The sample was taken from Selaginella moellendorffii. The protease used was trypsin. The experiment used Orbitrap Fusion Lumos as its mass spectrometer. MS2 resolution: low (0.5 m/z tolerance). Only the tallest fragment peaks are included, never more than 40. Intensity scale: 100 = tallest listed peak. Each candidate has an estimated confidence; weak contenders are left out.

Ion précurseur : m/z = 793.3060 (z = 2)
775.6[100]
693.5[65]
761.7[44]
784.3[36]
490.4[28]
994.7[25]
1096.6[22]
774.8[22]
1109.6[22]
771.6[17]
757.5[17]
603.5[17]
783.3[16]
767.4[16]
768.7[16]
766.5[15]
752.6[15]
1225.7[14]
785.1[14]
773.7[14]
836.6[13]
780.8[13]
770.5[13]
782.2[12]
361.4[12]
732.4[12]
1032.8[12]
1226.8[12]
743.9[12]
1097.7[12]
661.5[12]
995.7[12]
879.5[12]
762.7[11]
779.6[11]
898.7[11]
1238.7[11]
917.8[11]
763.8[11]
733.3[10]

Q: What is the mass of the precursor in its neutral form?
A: 1584.597 Da [(m/z − 1.00728) × 2].

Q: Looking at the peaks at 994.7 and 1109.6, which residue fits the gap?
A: The residue mass of aspartate (D) is 115.0, which matches the gap of 114.9.

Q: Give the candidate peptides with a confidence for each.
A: AEM[+15.9949]EDDM[+15.9949]ELEEGR
How sure: secure

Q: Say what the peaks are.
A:
361.4  y3
490.4  y4
603.5  y5
693.5  y11++
732.4  y6
784.3  parent-H2O++
879.5  y7
994.7  y8
995.7  y8 isotope
1096.6  b9
1097.7  b9 isotope
1109.6  y9
1225.7  b10
1226.8  b10 isotope
1238.7  y10